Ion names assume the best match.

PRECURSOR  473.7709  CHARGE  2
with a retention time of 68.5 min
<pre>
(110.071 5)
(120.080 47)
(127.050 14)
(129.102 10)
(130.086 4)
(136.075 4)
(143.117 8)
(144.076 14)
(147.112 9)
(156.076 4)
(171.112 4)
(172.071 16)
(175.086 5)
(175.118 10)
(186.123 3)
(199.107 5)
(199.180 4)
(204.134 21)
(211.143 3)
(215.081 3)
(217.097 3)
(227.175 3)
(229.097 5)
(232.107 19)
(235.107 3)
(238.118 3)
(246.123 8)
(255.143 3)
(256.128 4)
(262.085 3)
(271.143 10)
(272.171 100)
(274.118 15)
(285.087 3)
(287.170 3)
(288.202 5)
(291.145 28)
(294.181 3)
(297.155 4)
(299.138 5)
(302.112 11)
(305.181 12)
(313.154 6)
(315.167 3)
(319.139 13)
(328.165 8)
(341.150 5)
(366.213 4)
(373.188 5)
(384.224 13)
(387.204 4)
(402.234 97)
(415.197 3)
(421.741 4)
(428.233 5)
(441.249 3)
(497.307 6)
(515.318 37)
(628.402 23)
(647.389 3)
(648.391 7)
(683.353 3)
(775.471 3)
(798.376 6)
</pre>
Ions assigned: y1 +K (147.112), y2 +G (204.134), y3 +T (305.181), y4 +P (402.234), y5 +L (515.318), y6 +L (628.402), y7 +F (775.471), b1 +(cam)-N (172.071), b2 +F (319.139), y1-18 (129.102), y1-17 (130.086), y2-18 (186.123), y3-18 (287.170), y4-18 (384.224), y5-18 (497.307), b2-17 (302.112), b3-17 (415.197), a1 (144.076), a2 (291.145), PT-28 internal (171.112), PT internal (199.107), LL-28 internal (199.180), LP internal (211.143), LL internal (227.175), PTG-18 internal (238.118), PTG internal (256.128), imm. F (120.080)
Potential peptides:
* (cam)-NFLLPTGK: highly likely
Monoisotopic mass: 945.5284 Da | Error: -1.2 ppm | Share of listed intensity explained: 56% | Bonds covered: 7 of 7 | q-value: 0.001 | Observed mass: 945.527 Da | Residues whose order the peaks leave open: none

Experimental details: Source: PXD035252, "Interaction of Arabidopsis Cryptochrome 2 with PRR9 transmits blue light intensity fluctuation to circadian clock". organism=Arabidopsis thaliana. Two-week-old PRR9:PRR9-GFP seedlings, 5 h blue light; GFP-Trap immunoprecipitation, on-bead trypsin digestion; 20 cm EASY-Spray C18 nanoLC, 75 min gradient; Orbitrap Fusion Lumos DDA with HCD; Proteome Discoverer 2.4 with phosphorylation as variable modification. The sample: genotype: PRR9:PRR9-GFP transgenic; material: seedlings; treatment: blue light 40 µmol m-2 s-1; time: 5 h blue light from ZT0 (ZT5); medium: MS medium with 3% sucrose; extract: GFP-Trap immunoprecipitation of PRR9-GFP, on-bead trypsin digest. Protein cleavage by trypsin. Instrument used: Orbitrap Fusion Lumos. Fragmentation used: HCD.